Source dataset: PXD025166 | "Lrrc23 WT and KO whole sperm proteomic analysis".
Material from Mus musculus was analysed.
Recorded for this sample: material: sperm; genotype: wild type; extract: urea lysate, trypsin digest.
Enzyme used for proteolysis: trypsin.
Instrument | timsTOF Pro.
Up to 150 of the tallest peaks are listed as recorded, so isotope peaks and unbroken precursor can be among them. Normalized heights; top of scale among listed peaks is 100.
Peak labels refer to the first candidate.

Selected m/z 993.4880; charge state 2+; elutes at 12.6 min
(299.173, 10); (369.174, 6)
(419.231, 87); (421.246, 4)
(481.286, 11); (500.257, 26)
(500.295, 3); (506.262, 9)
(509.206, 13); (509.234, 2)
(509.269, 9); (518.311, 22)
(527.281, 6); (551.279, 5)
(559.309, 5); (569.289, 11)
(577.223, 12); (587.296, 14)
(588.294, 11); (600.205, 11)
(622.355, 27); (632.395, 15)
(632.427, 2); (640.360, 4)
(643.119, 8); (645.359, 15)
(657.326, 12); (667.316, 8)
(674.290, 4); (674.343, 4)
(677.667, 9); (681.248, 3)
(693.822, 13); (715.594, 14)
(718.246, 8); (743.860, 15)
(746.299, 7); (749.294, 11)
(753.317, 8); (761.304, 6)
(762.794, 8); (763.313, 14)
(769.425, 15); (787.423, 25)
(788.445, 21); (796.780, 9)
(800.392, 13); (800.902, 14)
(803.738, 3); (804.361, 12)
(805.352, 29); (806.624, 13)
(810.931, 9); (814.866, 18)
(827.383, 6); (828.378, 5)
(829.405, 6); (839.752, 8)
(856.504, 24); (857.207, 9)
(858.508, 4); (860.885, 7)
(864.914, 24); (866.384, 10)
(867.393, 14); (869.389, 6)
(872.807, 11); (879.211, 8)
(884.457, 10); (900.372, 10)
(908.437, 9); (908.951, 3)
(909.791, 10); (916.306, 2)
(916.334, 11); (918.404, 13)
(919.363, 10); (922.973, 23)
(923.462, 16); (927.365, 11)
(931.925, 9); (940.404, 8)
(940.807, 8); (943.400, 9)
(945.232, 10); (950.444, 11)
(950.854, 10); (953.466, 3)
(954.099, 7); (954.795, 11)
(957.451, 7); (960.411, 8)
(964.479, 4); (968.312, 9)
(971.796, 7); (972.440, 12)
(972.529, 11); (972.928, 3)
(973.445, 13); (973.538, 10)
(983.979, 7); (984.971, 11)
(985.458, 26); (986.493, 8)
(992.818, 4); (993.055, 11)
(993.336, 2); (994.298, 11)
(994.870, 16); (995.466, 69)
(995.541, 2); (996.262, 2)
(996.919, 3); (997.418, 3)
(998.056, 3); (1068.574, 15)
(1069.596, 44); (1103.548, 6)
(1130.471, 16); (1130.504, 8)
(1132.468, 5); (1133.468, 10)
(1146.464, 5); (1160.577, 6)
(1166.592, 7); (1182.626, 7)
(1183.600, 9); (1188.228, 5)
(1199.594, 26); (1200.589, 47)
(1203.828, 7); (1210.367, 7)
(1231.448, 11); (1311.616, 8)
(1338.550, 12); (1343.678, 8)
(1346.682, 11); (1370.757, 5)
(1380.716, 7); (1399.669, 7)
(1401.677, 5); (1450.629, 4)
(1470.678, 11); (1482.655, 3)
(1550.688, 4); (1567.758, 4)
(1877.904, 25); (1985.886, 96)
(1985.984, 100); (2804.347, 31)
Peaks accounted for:
b3-H2O	369.174
y4-H2O	500.295
y4	518.311
a5	559.309
b5-H2O	569.289
b5	587.296
b5 13C	588.294
y13 2+	743.860
y14 2+	800.392
b7	804.361
y7	856.504
y15 2+	864.914
b8-H2O	900.372
y16 2+	908.437
b8	918.404
parent-NH3 2+	984.971
y9	1068.574
b10	1130.471
y10	1182.626
b12-NH3	1338.550
y12	1399.669
b14-NH3	1550.688
b14	1567.758
parent	1985.984
Proposed peptide: (+57.02)-ISELSGC(+57.02)NPDPQIVPFR, probability 35%
Measured neutral mass: 1984.961 Da